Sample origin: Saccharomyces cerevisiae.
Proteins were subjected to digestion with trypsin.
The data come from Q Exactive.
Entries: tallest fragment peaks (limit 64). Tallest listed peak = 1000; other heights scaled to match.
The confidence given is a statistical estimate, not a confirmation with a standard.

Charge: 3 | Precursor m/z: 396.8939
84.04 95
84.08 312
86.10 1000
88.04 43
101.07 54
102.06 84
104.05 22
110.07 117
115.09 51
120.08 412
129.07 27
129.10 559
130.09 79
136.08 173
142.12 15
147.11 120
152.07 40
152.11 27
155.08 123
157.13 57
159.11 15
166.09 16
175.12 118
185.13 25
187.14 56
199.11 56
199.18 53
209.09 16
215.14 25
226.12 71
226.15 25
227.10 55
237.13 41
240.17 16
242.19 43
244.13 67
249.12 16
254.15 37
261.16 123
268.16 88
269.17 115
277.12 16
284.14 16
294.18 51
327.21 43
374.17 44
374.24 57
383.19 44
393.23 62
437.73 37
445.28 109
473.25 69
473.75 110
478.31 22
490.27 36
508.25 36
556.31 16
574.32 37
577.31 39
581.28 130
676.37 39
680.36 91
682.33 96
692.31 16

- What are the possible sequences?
  LKPEFEALNK
Estimated confidence: confident
Next best: none close

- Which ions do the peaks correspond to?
  immonium E-H2O 84.04
immonium K-NH3 84.08
immonium L/I 86.10
immonium E 102.06
immonium F 120.08
y1-H2O 129.10
y1-NH3 130.09
y1 147.11
b2 242.19
y2-NH3 244.13
y2 261.16
int(PEF) 374.17
y3 374.24
y4 445.28
y5-H2O 556.31
y5 574.32

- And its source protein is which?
  Siderophore iron transporter 1 (SIT1, P39980), residues 259 to 268.